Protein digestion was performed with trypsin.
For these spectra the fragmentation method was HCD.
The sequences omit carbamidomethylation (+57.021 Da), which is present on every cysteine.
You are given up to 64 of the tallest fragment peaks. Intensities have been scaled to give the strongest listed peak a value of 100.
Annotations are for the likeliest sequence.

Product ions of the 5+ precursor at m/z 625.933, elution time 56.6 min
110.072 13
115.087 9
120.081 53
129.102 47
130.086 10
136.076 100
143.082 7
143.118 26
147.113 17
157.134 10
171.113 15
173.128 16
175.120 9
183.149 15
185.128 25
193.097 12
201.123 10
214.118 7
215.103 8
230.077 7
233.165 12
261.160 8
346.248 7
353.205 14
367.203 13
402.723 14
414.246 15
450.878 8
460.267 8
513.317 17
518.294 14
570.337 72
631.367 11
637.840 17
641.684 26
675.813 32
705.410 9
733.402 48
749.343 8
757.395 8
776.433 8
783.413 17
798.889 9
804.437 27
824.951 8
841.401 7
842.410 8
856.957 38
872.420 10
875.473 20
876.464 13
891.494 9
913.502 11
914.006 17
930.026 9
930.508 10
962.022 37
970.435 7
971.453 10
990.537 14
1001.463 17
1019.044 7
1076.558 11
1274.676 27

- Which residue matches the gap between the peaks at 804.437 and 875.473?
  With a residue mass of 71.037, alanine (A) matches the gap of 71.036.

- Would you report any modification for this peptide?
  Yes, this peptide carries oxidation on M22.

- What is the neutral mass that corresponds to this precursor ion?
  Multiplying (m/z − 1.00728) by 5 gives a neutral mass of 3124.629 Da.

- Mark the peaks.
  AA-CO internal at 115.087, imm(F) at 120.081, y_1-H2O at 129.102, y_1-NH3 at 130.086, imm(Y) at 136.076, AA internal at 143.082, LG-CO internal at 143.118, y_1 at 147.113, LG internal at 171.113, SL-CO internal at 173.128, SL internal at 201.123, GVG internal at 214.118, VD internal at 215.103, DN internal at 230.077, IF-CO internal at 233.165, IF internal at 261.160, y_3 at 346.248, b_7++ at 367.203, b_8++ at 402.723, b_4 at 414.246, b_5 at 513.317, y_5 at 518.294, b_6 at 570.337, y_12++ at 637.840, y_17+++ at 641.684, b_7 at 733.402, y_14++ at 783.413, b_8 at 804.437, y_15-CH4SO++ at 824.951, y_15++ at 856.957, b_9 at 875.473, y_8 at 891.494, y_16++ at 913.502, y_16++ M+1 at 914.006, y_17-CH4SO++ at 930.026, y_17++ at 962.022, y_18++ at 1019.044, y_19++ at 1076.558, y_12 at 1274.676

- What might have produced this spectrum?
    RSLGVGYAAVDNPIFYKPNTAM[Oxidation]LLGDAKK - 0.99